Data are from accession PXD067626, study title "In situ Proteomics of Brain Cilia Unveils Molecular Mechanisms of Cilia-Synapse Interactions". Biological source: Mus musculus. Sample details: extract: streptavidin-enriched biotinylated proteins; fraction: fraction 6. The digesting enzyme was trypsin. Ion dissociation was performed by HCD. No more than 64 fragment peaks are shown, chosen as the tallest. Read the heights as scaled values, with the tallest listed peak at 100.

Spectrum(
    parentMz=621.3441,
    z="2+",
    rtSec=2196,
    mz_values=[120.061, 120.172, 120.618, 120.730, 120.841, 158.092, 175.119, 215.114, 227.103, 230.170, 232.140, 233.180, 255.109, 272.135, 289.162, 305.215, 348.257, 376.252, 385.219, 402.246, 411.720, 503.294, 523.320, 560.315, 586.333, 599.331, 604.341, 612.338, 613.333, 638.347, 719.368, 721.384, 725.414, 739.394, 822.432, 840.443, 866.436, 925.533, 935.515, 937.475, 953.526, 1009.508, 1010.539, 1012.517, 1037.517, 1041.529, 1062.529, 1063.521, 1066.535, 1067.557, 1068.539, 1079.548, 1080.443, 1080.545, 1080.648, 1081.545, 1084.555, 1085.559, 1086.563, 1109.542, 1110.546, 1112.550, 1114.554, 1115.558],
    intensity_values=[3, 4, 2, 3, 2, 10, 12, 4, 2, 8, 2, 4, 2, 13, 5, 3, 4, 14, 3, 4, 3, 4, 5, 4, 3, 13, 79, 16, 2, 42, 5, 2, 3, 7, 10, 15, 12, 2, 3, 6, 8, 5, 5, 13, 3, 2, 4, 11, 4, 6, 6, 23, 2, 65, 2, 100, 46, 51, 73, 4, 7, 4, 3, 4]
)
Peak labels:
- y1, 175.12
- y2, 232.14
- y3, 289.16
- y4, 402.25
- y5, 503.29
- y6, 604.34
- y7, 719.37
- y8, 866.44
- b1, 376.25
- b2, 523.32
- b3, 638.35
- b4, 739.39
- b5, 840.44
- b6, 953.53
- b7, 1010.54
- y1-NH3, 158.09
- y2-NH3, 215.11
- y3-NH3, 272.14
- y4-NH3, 385.22
- y6-H2O, 586.33
- b4-H2O, 721.38
- b5-H2O, 822.43
- b6-H2O, 935.52
- a1, 348.26
- a6, 925.53
- prec-H2O++, 612.34
- cleaved tag, 305.22
Assignment: [TMTpro]-AFDTTLGGR (almost certain)
Modified residues: a TMTpro tag on the N-terminus; Elemental formula: C48[13C]7H89N13[15N]2O17; Calculated monoisotopic mass: 1240.6736 Da; Mass error: +0.0 ppm; Share of listed intensity explained: 37%; Precursor neutral mass: 1240.674 Da; Residues the ladder does not order: none